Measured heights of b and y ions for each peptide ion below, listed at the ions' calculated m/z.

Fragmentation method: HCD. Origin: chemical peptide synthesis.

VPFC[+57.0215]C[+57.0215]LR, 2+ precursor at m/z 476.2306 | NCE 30
175.119=3 = y1
197.128=5 = b2
378.170=3 = y5^2+
426.696=100 = y6^2+
448.234=6 = y3
608.264=34 = y4
755.333=51 = y5
852.385=23 = y6

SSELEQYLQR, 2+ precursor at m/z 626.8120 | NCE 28
175.071=18 = b2
175.119=15 = y1
303.178=31 = y2
304.114=50 = b3
416.262=35 = y3
417.198=17 = b4
418.717=2 = y6^2+
475.259=4 = y7^2+
539.780=3 = y8^2+
546.241=10 = b5
579.325=55 = y4
583.296=2 = y9^2+
674.299=4 = b6
707.383=69 = y5
836.426=100 = y6
949.510=51 = y7
1078.553=16 = y8

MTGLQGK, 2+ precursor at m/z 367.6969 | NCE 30
147.113=22 = y1
204.134=30 = y2
233.095=14 = b2
332.193=29 = y3
445.277=14 = y4
502.298=91 = y5
603.346=100 = y6

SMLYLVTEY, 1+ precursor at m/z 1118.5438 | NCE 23
219.080=1 = b2
311.124=2 = y2
332.164=11 = b3
412.171=7 = y3
495.227=35 = b4
511.240=7 = y4
608.311=83 = b5
624.324=15 = y5
707.380=100 = b6
787.387=7 = y6
808.427=37 = b7
900.471=4 = y7
937.470=39 = b8

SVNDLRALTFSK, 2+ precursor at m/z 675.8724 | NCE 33
147.113=57 = y1
187.108=39 = b2
234.145=100 = y2
301.151=5 = b3
378.704=2 = b7^2+
381.213=35 = y3
416.178=12 = b4
435.246=2 = b8^2+
468.287=42 = y8^2+
482.261=25 = y4
485.769=5 = b9^2+
525.801=3 = y9^2+
529.262=1 = b5
582.822=31 = y10^2+
595.345=4 = y5
632.356=9 = y11^2+
666.382=7 = y6
685.363=12 = b6
756.400=12 = b7
822.483=8 = y7
869.484=28 = b8
935.567=21 = y8
970.532=44 = b9
1050.594=11 = y9
1117.600=39 = b10
1164.637=34 = y10
1204.632=27 = b11

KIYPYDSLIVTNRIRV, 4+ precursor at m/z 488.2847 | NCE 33
118.086=3 = y1
242.186=2 = b2
324.210=1 = y8^3+
379.735=21 = y6^2+
405.250=16 = b3
429.269=48 = y7^2+
434.216=1 = b7^2+
485.811=100 = y8^2+
502.302=15 = b4
515.963=2 = y13^3+
542.353=23 = y9^2+
585.870=36 = y10^2+
643.383=31 = y11^2+
665.366=4 = b5
724.915=3 = y12^2+
780.393=6 = b6
867.425=5 = b7
980.509=2 = b8

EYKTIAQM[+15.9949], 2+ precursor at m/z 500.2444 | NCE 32
166.053=100 = y1
294.112=14 = y2
365.149=14 = y3
421.208=4 = b3
522.256=6 = b4
635.340=5 = b5
706.377=8 = b6
707.376=18 = y6
834.436=3 = b7

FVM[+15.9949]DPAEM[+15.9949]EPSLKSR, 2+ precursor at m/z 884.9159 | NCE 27
175.119=7 = y1
247.144=25 = b2
262.151=20 = y2
390.246=13 = y3
394.180=17 = b3
509.206=39 = b4
582.290=2 = y10^2+
630.816=100 = y11^2+
677.296=4 = b6
687.415=37 = y6
688.330=8 = y12^2+
761.847=36 = y13^2+
806.339=9 = b7
811.382=4 = y14^2+
816.457=13 = y7
963.493=12 = y8
1082.417=4 = b9
1092.535=10 = y9
1163.573=7 = y10
1260.625=59 = y11
1375.652=21 = y12
1522.688=4 = y13

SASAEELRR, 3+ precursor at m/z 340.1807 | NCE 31
159.076=26 = b2
175.119=23 = y1
222.656=11 = y3^2+
287.177=9 = y4^2+
351.698=9 = y5^2+
387.217=17 = y6^2+
430.733=100 = y7^2+
444.304=2 = y3
466.251=22 = y8^2+
573.347=2 = y4
702.389=2 = y5

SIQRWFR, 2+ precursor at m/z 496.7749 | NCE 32
175.119=100 = y1
201.123=40 = b2
243.145=3 = b4^2+
322.187=26 = y2
329.182=7 = b3
332.688=5 = y4^2+
336.185=2 = b5^2+
396.717=16 = y5^2+
453.259=7 = y6^2+
485.283=36 = b4
508.267=53 = y3
664.368=2 = y4
671.362=22 = b5
792.426=5 = y5
818.431=43 = b6

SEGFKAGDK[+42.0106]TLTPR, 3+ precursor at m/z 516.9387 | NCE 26
217.082=23 = b2
272.172=7 = y2
274.103=3 = b3
373.219=13 = y3
379.232=2 = y6^2+
481.733=2 = b9^2+
486.303=15 = y4
532.256=3 = b10^2+
564.822=12 = y10^2+
587.351=16 = y5
638.356=6 = y11^2+
666.867=100 = y12^2+
731.388=4 = y13^2+
757.457=4 = y6
792.352=2 = b8
929.505=5 = y8
962.458=2 = b9
1000.542=7 = y9
1063.505=2 = b10

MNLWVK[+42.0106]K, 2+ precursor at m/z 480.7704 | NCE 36
147.113=10 = y1
246.091=54 = b2
317.218=100 = y2
359.175=7 = b3
416.287=52 = y3
602.366=35 = y4
715.450=14 = y5
829.493=9 = y6

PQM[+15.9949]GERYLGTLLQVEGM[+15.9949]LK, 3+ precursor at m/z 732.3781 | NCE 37
147.113=59 = y1
226.119=100 = b2
260.197=66 = y2
358.163=20 = b6^2+
373.154=16 = b3
407.232=16 = y3
439.695=17 = b7^2+
464.254=67 = y4
496.237=16 = b8^2+
524.748=26 = b9^2+
559.218=5 = b5
575.271=58 = b10^2+
593.296=68 = y5
631.814=30 = b11^2+
688.356=10 = b12^2+
692.365=61 = y6
715.319=10 = b6
752.385=17 = b13^2+
820.423=30 = y7
878.383=13 = b7
911.990=5 = y16^2+
933.507=22 = y8
991.467=10 = b8
1046.591=4 = y9
1048.488=14 = b9
1149.536=28 = b10
1262.620=25 = b11
1375.704=15 = b12

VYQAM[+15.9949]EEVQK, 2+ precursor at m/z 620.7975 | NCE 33
147.113=28 = y1
263.139=37 = b2
275.171=32 = y2
374.240=33 = y3
390.184=4 = y6^2+
391.198=20 = b3
462.235=6 = b4
489.732=5 = y8^2+
503.282=24 = y4
571.263=10 = y9^2+
632.325=31 = y5
738.313=2 = b6
779.360=33 = y6
850.398=100 = y7
867.355=5 = b7
978.456=47 = y8
1141.519=11 = y9